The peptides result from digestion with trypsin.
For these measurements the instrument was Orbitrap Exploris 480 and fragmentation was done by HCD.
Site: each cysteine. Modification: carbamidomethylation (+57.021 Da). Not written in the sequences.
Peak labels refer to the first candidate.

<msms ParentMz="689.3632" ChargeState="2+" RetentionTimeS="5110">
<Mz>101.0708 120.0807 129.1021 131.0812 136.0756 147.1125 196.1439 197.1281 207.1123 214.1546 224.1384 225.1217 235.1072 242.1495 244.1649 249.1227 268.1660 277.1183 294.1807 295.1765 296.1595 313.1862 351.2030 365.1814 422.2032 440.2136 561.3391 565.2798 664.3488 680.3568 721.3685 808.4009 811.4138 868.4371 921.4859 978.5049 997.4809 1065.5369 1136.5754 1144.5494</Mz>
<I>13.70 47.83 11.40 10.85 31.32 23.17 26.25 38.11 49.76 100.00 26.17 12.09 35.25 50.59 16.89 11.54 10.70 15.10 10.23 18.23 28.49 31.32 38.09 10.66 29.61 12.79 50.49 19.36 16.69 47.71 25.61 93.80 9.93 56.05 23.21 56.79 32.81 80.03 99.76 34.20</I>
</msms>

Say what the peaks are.
147.1125 y1 +K
294.1807 y2 +F
351.2030 y3 +G
561.3391 y5 +PI
721.3685 y6 +C
808.4009 y7 +S
921.4859 y8 +L
978.5049 y9 +G
1065.5369 y10 +S
1136.5754 y11 +A
242.1495 b2 +QL
313.1862 b3 +A
129.1021 y1-H2O
224.1384 b2-H2O
225.1217 b2-NH3
295.1765 b3-H2O
296.1595 b3-NH3
440.2136 b5-NH3
101.0708 a1
214.1546 a2
680.3568 precursor-H2O(2+)
268.1660 internal PIG
120.0807 immonium F

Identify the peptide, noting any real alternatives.
QLASGLSCPIGFK (prob. 99%)
Probably mixed in: AYFEGFVSETTK [z=2] - b2 235.1072, y5 565.2798, y6 664.3488, y7 811.4138, y8 868.4371, y9 997.4809, y10 1144.5494